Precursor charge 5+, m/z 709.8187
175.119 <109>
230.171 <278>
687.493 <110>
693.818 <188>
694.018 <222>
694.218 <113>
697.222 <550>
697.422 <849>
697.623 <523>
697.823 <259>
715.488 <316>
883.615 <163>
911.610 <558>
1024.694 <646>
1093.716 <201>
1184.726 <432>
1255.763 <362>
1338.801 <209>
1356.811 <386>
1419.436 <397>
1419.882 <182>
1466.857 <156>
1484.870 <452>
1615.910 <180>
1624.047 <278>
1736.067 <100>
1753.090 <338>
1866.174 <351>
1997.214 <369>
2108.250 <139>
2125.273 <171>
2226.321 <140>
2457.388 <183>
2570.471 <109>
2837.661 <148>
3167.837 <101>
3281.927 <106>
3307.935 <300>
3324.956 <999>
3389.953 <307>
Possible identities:
1. (+229.16)-AGK(+229.16)PVIC(+57.02)ATQMLESM(+15.99)IK(+229.16)K(+229.16)PRPTR (fair)
2. (+229.16)-AGK(+229.16)PVIC(+57.02)ATQM(+15.99)LESMIK(+229.16)K(+229.16)PRPTR (speculative)
Organism: Homo sapiens
Annotation, taking the likeliest candidate: y1 = 175.119; b3 = 715.488; b5 = 911.610; b6 = 1024.694; b7 = 1184.726; b8 = 1255.763; b9 = 1356.811; b10 = 1484.870; b11 = 1615.910; y10-CH4SO = 1624.047; y11-CH4SO = 1753.090; y12-CH4SO = 1866.174; y13-CH4SO = 1997.214; y14-CH4SO = 2125.273; y15-CH4SO = 2226.321; y17-CH4SO = 2457.388; y18-CH4SO = 2570.471; b9-H2O = 1338.801; b10-H2O = 1466.857; a3 = 687.493; a5 = 883.615; tag ion = 230.171

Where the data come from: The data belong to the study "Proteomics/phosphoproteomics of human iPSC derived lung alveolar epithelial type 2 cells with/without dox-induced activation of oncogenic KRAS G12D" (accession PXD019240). The sample was taken from Homo sapiens. The sample: strain: iPSC line with NKX2-1 GFP and SFTPC tdTomato reporters; material: iPSC-derived alveolar epithelial type 2 cells; genotype: doxycycline-inducible KRAS G12D in AAVS1; extract: whole proteome; tmt mix: doxycycline vs vehicle. The digestion used trypsin. Note that the instrument was Q Exactive HF-X. Fragments with a clear isotope pattern were recalculated as singly charged ions.